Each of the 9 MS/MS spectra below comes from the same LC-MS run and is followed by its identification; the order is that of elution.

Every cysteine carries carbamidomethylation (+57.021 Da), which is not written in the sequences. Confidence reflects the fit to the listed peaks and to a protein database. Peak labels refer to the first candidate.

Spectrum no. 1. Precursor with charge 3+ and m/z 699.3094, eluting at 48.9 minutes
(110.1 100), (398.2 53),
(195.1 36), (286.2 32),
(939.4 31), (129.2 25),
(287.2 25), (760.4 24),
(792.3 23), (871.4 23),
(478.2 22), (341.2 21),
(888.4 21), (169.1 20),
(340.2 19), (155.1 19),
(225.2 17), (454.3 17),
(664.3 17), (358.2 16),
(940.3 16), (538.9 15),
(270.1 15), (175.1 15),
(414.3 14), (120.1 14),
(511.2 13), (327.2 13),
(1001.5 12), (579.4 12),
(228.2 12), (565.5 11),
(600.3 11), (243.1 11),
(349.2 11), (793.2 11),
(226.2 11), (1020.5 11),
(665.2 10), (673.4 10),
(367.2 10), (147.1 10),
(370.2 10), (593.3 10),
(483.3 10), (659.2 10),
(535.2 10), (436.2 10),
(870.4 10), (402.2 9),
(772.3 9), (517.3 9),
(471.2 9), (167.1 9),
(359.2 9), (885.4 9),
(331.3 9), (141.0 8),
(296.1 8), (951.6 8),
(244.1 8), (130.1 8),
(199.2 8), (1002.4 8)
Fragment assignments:
  110.1 immonium H
  120.1 immonium F
  167.1 a2
  175.1 y1
  195.1 b2
  349.2 y3
  358.2 b3
  471.2 b4
  478.2 y4
  511.2 b9++
  538.9 y9++
  579.4 b10++
  593.3 y5
  600.3 b5
  664.3 y6
  792.3 y7
  793.2 y7 13C
  939.4 y8
  940.3 y8 13C
  951.6 y16++
  1020.5 b9
Suggested sequence: HGYIEFEGSHFQADESSR
How sure: 0.99
Error: +1.5 ppm

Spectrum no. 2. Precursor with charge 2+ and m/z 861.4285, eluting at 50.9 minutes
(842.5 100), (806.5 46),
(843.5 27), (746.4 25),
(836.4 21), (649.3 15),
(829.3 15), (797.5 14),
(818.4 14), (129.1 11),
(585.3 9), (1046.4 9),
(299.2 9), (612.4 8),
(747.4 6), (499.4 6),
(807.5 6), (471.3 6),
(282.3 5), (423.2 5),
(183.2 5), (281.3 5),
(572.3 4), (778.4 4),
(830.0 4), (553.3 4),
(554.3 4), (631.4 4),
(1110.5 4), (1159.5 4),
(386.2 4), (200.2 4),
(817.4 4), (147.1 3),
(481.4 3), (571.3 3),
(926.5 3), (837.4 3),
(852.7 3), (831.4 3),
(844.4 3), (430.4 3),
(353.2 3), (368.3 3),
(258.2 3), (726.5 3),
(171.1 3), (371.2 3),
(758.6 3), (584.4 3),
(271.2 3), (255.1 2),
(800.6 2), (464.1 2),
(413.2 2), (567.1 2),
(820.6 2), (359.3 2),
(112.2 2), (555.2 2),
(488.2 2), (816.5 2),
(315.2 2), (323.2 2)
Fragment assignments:
  129.1 y1-H2O
  147.1 y1
  183.2 b2-NH3
  200.2 b2
  258.2 y2-H2O
  271.2 a3
  281.3 b3-H2O
  282.3 b3-NH3
  299.2 b3
  368.3 b4-H2O
  386.2 b4
  423.2 y3
  471.3 a5
  481.4 b5-H2O
  499.4 b5
  584.4 a6
  612.4 b6
  631.4 y5-H2O
  649.3 y5
  726.5 b7
  778.4 y6
  797.5 b8
  926.5 b9-H2O
  1110.5 y9
Suggested sequence: KAVSLINAM[Oxidation]EPEM[Oxidation]EK
How sure: 0.99
Error: +2.8 ppm

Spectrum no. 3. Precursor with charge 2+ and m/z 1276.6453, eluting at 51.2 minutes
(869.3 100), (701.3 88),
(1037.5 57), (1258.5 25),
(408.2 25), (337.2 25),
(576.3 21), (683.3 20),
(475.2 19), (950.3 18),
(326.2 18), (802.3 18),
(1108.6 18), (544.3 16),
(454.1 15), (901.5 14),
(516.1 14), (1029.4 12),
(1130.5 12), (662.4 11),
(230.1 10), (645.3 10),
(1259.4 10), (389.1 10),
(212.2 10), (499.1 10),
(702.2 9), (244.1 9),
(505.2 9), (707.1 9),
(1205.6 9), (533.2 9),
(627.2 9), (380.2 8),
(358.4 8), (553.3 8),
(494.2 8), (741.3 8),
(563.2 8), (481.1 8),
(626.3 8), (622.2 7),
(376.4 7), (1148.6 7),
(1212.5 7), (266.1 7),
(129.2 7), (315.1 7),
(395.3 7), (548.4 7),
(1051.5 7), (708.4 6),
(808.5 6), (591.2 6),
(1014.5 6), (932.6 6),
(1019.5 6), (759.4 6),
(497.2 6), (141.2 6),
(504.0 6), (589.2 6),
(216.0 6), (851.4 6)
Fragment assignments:
  129.2 y1-H2O
  212.2 b2-H2O
  230.1 b2
  244.1 y2
  315.1 y3
  499.1 b5-NH3
  516.1 b5
  544.3 y6
  626.3 b6-H2O
  627.2 b6-NH3
  645.3 y7
  741.3 b7
  932.6 y10-H2O
  950.3 y10
  1014.5 b9-H2O
  1051.5 y11
  1130.5 b10-NH3
  1212.5 y23++
Suggested sequence: QTASQQPYQDLLQTPAHTSAAAPK
How sure: 0.90
Error: +3.7 ppm

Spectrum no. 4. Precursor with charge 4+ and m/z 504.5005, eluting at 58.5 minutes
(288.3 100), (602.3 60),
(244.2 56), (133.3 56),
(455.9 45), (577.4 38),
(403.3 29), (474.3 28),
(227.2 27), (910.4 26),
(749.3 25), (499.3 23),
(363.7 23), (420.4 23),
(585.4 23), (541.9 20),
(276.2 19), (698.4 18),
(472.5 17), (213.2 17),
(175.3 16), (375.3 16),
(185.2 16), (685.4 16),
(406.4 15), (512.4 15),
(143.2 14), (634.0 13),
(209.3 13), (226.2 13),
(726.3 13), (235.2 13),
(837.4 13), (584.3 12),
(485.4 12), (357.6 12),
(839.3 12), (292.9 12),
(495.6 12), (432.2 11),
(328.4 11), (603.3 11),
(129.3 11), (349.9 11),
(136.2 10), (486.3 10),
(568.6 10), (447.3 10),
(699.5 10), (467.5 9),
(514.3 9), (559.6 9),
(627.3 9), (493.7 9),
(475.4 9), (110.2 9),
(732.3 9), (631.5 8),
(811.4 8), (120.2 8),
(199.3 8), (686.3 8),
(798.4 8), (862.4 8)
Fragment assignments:
  110.2 immonium H
  175.3 y1
  227.2 b2-NH3
  244.2 b2
  288.3 y2
  403.3 y3
  467.5 y8++
  474.3 y4
  475.4 y4 13C
  485.4 b9++
  541.9 b10++
  559.6 y10++
  577.4 b11++
  602.3 y5
  603.3 y5 13C
  634.0 b12++
  749.3 y6
  862.4 y7
Suggested sequence: DQPDPHHAALALM[Oxidation]QADLR
How sure: 0.99
Error: +1.9 ppm

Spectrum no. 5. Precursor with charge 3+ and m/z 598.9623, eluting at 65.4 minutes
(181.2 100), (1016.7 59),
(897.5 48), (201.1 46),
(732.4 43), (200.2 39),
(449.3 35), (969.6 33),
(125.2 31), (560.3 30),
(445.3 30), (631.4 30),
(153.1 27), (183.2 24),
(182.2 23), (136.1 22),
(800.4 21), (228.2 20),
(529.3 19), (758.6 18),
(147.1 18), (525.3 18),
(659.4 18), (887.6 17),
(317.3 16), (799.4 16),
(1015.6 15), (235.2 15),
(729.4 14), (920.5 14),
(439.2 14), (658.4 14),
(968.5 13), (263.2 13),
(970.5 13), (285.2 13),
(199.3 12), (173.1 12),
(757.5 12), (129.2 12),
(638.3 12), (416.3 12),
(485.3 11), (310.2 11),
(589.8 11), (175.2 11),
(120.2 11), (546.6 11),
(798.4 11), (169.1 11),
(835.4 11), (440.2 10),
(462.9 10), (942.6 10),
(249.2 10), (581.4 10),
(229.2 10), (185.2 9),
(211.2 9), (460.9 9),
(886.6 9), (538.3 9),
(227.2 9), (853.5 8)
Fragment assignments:
  136.1 immonium Y
  175.2 y1
  235.2 a2
  263.2 b2
  445.3 y4
  525.3 b4
  560.3 y5
  631.4 y6
  638.3 b5
  732.4 y7
  835.4 b7-H2O
  853.5 b7
  942.6 y9
Suggested sequence: YVM[Oxidation]DLQSPLTADGNVR
How sure: 0.99
Error: +1.8 ppm

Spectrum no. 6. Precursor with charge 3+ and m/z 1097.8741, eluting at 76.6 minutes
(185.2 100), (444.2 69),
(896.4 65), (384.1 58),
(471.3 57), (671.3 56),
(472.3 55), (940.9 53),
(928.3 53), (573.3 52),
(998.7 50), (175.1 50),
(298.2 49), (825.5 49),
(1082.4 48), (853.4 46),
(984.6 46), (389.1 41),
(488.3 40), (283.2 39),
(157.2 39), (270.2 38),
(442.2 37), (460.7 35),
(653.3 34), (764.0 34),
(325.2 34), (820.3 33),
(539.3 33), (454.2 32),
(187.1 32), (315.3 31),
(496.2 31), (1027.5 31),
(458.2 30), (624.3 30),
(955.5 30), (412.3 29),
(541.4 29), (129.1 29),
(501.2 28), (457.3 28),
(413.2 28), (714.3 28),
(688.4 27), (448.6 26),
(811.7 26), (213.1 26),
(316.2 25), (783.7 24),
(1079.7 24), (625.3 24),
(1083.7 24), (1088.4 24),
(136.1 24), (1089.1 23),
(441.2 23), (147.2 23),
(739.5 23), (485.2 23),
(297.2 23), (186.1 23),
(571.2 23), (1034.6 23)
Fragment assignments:
  157.2 a2 or y1-H2O
  175.1 y1
  185.2 b2
  270.2 a3
  298.2 b3
  444.2 y4
  573.3 y5
  688.4 y6
  714.3 y13++
  764.0 y14++
  853.4 b9
  896.4 y8
  940.9 y18++
  984.6 y19++
  1082.4 y10
  1083.7 y21++
Suggested sequence: IALPGDNTADSAVVSPSAVVDETSVAHDEPTAR
How sure: 0.90
Error: +3.1 ppm

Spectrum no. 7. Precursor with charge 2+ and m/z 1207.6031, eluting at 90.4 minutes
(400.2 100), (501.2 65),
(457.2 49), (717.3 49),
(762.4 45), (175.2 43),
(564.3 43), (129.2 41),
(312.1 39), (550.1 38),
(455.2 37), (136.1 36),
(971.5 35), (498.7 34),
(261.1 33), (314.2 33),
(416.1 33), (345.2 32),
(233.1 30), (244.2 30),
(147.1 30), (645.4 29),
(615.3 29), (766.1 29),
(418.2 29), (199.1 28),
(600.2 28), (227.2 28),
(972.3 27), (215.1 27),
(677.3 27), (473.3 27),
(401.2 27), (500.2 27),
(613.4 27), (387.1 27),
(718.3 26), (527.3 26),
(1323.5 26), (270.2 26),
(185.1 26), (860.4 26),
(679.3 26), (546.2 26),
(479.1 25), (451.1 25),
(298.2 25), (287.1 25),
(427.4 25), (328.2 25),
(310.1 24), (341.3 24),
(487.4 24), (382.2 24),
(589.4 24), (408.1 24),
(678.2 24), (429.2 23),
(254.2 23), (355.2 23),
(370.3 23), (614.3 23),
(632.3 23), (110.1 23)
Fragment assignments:
  136.1 immonium Y
  147.1 y1
  185.1 b2
  382.2 y4-H2O
  400.2 y4
  401.2 y4 13C
  501.2 y5
  546.2 b5-H2O
  564.3 b5
  615.3 y6
  677.3 b6
  762.4 y7
  860.4 y8-NH3 or y17-H2O++
  1323.5 y13
Suggested sequence: IAYDTLVMALGSTSNDFNTPGVK
How sure: 0.90
Error: +3.4 ppm

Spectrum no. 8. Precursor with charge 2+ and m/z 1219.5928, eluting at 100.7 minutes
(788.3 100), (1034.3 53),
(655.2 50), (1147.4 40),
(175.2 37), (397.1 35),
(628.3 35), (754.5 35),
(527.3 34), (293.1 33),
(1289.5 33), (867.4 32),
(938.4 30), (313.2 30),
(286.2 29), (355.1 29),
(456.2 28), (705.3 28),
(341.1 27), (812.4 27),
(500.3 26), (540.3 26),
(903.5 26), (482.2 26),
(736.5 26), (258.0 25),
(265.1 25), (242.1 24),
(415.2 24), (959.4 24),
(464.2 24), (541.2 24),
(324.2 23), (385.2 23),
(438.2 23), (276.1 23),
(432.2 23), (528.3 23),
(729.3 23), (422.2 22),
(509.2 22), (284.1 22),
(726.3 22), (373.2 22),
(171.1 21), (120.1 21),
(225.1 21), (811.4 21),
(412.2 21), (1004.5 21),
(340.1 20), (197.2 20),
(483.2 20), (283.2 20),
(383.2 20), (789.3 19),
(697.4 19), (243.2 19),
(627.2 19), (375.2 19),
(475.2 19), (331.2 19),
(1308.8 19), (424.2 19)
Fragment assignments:
  175.2 y1
  225.1 b2-H2O
  340.1 b3-H2O
  375.2 y3
  397.1 b4-H2O
  415.2 b4
  432.2 y4
  500.3 a5
  628.3 y6
  788.3 y7
  789.3 y7 13C
  903.5 y8 or y16-H2O++
  1034.3 y9
  1147.4 y10
  1289.5 y12
Suggested sequence: ELDGLSYEEIAAIMDCPVGTVR
How sure: 0.90
Error: +8.4 ppm

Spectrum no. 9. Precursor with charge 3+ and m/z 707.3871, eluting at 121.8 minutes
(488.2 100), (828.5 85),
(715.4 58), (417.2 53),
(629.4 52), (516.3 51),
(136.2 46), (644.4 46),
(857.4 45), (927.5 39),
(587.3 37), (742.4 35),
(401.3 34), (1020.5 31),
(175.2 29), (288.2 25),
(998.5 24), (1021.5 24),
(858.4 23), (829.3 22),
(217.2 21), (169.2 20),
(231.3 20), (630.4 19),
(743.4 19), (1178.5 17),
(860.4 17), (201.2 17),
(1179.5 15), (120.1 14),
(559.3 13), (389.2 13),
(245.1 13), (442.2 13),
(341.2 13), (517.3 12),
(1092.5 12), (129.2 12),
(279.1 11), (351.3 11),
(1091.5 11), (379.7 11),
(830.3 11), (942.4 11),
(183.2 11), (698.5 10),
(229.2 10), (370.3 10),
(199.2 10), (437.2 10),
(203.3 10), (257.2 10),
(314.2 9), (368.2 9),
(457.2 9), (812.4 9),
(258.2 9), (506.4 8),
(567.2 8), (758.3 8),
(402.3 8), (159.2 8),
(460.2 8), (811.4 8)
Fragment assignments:
  136.2 immonium Y
  175.2 y1
  201.2 y3++
  245.1 b2
  288.2 y2
  314.2 b3-H2O
  401.3 y3
  402.3 y3 13C
  417.2 a4
  506.4 b10-H2O++
  516.3 y4
  517.3 y4 13C
  629.4 y5
  630.4 y5 13C
  742.4 y6
  743.4 y6 13C
  758.3 b7
  811.4 b8-H2O
  812.4 b8-NH3
  857.4 y7
  858.4 y7 13C
  860.4 b16++
  942.4 b9
  1020.5 y8
  1021.5 y8 13C
  1091.5 y9
  1178.5 y10
  1179.5 y10 13C
Suggested sequence: LMSLQQGAISAYDLLDLLR
How sure: 0.98
Error: +2.2 ppm

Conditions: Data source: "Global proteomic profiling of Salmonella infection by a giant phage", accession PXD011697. The biological source of the sample is Salmonella phage SPN3US. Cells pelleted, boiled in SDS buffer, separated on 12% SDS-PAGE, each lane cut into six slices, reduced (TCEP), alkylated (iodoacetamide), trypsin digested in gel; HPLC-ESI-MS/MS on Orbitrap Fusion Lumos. Experimental condition: material: cells; medium: M9CA medium with glucose. Protease for the digest: trypsin. Note that the instrument was Orbitrap Fusion Lumos. Fragments were measured at unit resolution, so match them within 0.5 m/z.